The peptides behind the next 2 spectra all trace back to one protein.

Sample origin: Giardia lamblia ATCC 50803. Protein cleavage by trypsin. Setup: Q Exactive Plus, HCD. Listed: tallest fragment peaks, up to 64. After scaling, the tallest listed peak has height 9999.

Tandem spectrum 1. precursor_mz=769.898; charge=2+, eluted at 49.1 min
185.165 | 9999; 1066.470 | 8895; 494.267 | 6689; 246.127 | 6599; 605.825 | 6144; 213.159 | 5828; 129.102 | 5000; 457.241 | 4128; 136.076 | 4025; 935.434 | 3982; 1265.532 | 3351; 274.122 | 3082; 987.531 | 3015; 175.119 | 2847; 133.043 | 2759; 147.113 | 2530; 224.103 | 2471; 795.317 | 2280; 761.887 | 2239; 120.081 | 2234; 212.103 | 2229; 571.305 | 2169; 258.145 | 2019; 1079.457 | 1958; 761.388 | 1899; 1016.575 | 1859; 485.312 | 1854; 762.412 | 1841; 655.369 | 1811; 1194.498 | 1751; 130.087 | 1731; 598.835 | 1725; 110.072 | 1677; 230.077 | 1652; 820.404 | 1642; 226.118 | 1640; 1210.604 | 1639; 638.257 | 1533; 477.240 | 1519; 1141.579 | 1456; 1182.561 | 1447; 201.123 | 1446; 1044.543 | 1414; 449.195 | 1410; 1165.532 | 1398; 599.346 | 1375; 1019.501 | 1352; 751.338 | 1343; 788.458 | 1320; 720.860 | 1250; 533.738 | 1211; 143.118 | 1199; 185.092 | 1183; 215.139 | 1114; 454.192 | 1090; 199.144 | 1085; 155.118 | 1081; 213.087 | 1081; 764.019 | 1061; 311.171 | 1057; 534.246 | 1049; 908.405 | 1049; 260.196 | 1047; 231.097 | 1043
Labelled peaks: imm H (110.072); y1+ (175.119); b2+ (230.077); y5+ (477.240); y11++ (605.825); b5+ (638.257); y12++ (655.369); b6+ (751.338); p-NH3++ (761.388); p-NH3++ iso1 (761.887); y8+ (788.458); y10+ (1016.575); b9-H2O+ (1044.543)
Interpretation: NDVH[+57.0215]DIVLVGGSTR (90%)

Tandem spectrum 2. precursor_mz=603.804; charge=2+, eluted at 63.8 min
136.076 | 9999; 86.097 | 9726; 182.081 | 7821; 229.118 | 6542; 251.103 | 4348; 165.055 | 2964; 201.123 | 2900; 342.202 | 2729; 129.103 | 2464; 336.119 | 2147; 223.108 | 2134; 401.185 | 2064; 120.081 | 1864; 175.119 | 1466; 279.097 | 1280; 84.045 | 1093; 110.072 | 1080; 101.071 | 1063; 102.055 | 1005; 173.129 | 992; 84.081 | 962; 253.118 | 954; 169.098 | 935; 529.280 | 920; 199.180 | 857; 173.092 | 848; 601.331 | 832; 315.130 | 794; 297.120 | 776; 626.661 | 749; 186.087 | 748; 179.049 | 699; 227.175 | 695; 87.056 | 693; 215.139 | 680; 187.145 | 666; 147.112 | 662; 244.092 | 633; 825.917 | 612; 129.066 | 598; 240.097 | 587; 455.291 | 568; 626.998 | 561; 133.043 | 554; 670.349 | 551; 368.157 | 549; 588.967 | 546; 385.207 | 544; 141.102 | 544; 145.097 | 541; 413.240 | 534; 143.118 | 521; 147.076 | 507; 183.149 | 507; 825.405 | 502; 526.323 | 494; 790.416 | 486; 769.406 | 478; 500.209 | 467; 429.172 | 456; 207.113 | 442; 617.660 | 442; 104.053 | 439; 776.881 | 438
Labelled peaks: imm E-H2O (84.045); imm L/I (86.097); imm N (87.056); imm Q (101.071); imm E (102.055); internal GA (129.066); imm Y (136.076); y1+ (182.081); internal AN (186.087); internal II-CO (199.180); a2+ (201.123); internal II (227.175); b2+ (229.118); internal NE (244.092); y2+ (253.118); internal ANE-H2O (297.120); internal ANE (315.130); b3+ (342.202); internal NEQG (429.172); b4+ (455.291); b5+ (526.323); b7+ (769.406)
Interpretation: VEIIANEQGAY (99%)

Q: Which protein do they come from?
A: Cytosolic heat shock protein 70 (GL50803_0088765, A8BCR6, Giardia intestinalis).

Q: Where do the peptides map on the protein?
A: VEIIANEQGAY (26-36), NDVHDIVLVGGSTR (333-346).

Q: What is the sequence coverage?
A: They cover 4% of the protein, 25 of its 664 residues.